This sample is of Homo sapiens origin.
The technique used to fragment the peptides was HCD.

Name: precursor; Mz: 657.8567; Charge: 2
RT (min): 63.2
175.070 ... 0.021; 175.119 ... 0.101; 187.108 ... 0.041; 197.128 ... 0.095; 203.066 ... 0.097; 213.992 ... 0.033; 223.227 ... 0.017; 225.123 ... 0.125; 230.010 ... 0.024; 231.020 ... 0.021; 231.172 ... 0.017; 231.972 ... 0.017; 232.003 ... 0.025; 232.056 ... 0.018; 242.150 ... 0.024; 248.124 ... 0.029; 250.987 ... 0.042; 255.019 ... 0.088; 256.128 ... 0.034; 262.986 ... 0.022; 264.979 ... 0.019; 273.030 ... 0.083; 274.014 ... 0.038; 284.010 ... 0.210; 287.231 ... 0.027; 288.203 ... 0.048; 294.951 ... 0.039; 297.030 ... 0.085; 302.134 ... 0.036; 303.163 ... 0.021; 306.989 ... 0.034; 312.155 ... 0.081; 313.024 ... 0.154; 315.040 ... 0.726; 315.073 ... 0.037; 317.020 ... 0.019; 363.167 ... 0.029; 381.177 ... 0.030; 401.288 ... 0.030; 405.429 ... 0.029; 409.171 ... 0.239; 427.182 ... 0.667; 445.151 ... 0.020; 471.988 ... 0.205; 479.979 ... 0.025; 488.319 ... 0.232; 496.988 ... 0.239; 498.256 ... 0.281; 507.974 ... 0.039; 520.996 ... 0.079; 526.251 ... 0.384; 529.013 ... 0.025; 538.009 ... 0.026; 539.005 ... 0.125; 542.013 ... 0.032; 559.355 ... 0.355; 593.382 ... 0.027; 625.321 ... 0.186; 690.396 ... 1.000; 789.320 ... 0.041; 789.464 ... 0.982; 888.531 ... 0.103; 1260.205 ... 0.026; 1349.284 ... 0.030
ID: (-17.03)-QISDVVMASLLR - 0.99
Precursor mass error: -1.9 ppm; Bonds covered: 10 of 11; Protein match: Importin subunit beta-1 (KPNB1, Q14974); Position in protein: 602-613; Protein's organism: Homo sapiens; Neutral mass: 1313.699 Da; Order taken from the database: Q1-I2
Fragment matches:
175.070 ... 0.021 (int. SD-28); 175.119 ... 0.101 (y1); 187.108 ... 0.041 (unassigned); 197.128 ... 0.095 (a2); 203.066 ... 0.097 (int. SD); 213.992 ... 0.033 (unassigned); 223.227 ... 0.017 (unassigned); 225.123 ... 0.125 (b2); 230.010 ... 0.024 (unassigned); 231.020 ... 0.021 (unassigned); 231.172 ... 0.017 (unassigned); 231.972 ... 0.017 (unassigned); 232.003 ... 0.025 (unassigned); 232.056 ... 0.018 (unassigned); 242.150 ... 0.024 (unassigned); 248.124 ... 0.029 (unassigned); 250.987 ... 0.042 (unassigned); 255.019 ... 0.088 (unassigned); 256.128 ... 0.034 (unassigned); 262.986 ... 0.022 (unassigned); 264.979 ... 0.019 (unassigned); 273.030 ... 0.083 (unassigned); 274.014 ... 0.038 (unassigned); 284.010 ... 0.210 (unassigned); 287.231 ... 0.027 (unassigned); 288.203 ... 0.048 (y2); 294.951 ... 0.039 (unassigned); 297.030 ... 0.085 (unassigned); 302.134 ... 0.036 (int. SDV); 303.163 ... 0.021 (unassigned); 306.989 ... 0.034 (unassigned); 312.155 ... 0.081 (b3); 313.024 ... 0.154 (unassigned); 315.040 ... 0.726 (unassigned); 315.073 ... 0.037 (unassigned); 317.020 ... 0.019 (unassigned); 363.167 ... 0.029 (unassigned); 381.177 ... 0.030 (unassigned); 401.288 ... 0.030 (y3); 405.429 ... 0.029 (unassigned); 409.171 ... 0.239 (b4-18); 427.182 ... 0.667 (b4); 445.151 ... 0.020 (unassigned); 471.988 ... 0.205 (unassigned); 479.979 ... 0.025 (unassigned); 488.319 ... 0.232 (y4); 496.988 ... 0.239 (unassigned); 498.256 ... 0.281 (a5); 507.974 ... 0.039 (unassigned); 520.996 ... 0.079 (unassigned); 526.251 ... 0.384 (b5); 529.013 ... 0.025 (unassigned); 538.009 ... 0.026 (unassigned); 539.005 ... 0.125 (unassigned); 542.013 ... 0.032 (unassigned); 559.355 ... 0.355 (y5); 593.382 ... 0.027 (unassigned); 625.321 ... 0.186 (b6); 690.396 ... 1.000 (y6); 789.320 ... 0.041 (unassigned); 789.464 ... 0.982 (y7); 888.531 ... 0.103 (y8); 1260.205 ... 0.026 (unassigned); 1349.284 ... 0.030 (unassigned)